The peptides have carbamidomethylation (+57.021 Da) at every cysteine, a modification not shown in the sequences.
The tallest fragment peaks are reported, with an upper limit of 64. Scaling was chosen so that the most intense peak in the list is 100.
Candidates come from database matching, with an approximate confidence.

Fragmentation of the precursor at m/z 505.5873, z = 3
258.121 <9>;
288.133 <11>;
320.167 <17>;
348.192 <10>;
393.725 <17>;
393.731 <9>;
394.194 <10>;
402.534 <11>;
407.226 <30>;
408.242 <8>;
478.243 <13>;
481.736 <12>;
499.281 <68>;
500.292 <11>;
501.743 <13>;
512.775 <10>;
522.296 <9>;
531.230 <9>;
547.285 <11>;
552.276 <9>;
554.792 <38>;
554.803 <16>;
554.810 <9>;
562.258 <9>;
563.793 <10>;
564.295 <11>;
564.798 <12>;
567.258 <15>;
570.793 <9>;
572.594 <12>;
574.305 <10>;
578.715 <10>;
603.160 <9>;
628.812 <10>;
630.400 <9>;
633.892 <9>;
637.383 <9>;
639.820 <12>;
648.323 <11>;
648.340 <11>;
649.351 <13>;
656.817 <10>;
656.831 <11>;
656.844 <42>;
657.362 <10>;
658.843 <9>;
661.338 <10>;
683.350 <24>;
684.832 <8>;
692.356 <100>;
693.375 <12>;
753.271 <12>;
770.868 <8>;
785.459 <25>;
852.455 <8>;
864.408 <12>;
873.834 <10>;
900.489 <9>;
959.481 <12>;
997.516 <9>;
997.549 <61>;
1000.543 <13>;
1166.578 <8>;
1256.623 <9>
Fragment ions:
258.121  AW internal
407.226  y3
478.243  PDHK internal
499.281  y8(2+)
554.792  y9-18(2+)
563.793  y9(2+)
564.295  y9(2+)+i
564.798  y9(2+)+2i
648.323  y10-17(2+)
656.844  y10(2+)
683.350  y11-18(2+)
684.832  b11(2+)
692.356  y11(2+)
785.459  y6
900.489  y7
997.549  y8
Leading candidate: MAWEPDHKLPYK
Estimated confidence: very strong, 99%
Alternative assignments: none found
Modifications: none; Intensity explained: 48%; Bonds covered: 8 of 11; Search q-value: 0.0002; From protein: Adenosylhomocysteinase (ahcY, A0ABY6HV84); Species: Candidatus Lokiarchaeum; Observed mass: 1513.740 Da; Residues the ladder does not order: H7-L9, P10-Y11

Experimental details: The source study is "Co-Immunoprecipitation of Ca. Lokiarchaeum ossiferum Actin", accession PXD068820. Biological source: Candidatus Lokiarchaeum ossiferum. The sample: material: formaldehyde-crosslinked cell lysate; treatment: anti-Lokiactin antibody pull-down; extract: immunoprecipitation, on-bead digest. Digestion was done with trypsin. Analysis was carried out on timsTOF HT.